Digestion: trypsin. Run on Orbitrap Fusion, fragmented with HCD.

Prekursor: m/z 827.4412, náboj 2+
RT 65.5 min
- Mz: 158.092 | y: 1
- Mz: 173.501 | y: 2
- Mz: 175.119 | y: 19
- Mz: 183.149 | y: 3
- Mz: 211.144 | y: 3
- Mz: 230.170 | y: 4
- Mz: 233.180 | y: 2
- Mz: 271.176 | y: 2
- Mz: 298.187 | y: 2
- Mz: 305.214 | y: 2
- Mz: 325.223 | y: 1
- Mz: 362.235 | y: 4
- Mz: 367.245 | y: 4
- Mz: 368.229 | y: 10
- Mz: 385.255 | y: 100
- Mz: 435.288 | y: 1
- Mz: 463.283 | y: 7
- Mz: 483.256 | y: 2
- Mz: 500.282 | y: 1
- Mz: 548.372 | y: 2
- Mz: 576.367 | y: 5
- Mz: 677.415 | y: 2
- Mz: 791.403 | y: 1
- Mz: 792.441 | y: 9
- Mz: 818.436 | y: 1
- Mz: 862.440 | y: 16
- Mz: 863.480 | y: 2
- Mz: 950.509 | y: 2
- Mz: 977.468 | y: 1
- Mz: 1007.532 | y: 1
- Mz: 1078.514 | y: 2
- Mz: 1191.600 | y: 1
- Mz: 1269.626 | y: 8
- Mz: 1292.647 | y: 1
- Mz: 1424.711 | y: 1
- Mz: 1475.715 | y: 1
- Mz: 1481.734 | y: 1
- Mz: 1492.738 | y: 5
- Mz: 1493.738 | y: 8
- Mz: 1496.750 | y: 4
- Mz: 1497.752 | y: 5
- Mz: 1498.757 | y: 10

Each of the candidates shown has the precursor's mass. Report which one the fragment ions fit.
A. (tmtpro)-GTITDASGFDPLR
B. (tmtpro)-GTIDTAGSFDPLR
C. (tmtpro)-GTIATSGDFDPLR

Option A: (tmtpro)-GTITDASGFDPLR.

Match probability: 0.99
Peak annotations:
158.09 → y_1-NH3
175.12 → y_1
183.15 → internal PL-CO
211.14 → internal PL
271.18 → y_2-NH3
305.21 → whole tag
362.24 → b_1
367.25 → y_3-H2O
368.23 → y_3-NH3
385.26 → y_3
435.29 → a_2
463.28 → b_2
483.26 → y_4-NH3
500.28 → y_4
548.37 → a_3
576.37 → b_3
677.42 → b_4
791.40 → y_7
792.44 → b_5
818.44 → precursor-H2O++
862.44 → y_8
863.48 → b_6
950.51 → b_7
977.47 → y_9
1007.53 → b_8
1078.51 → y_10
1191.60 → y_11
1269.63 → b_10
1292.65 → y_12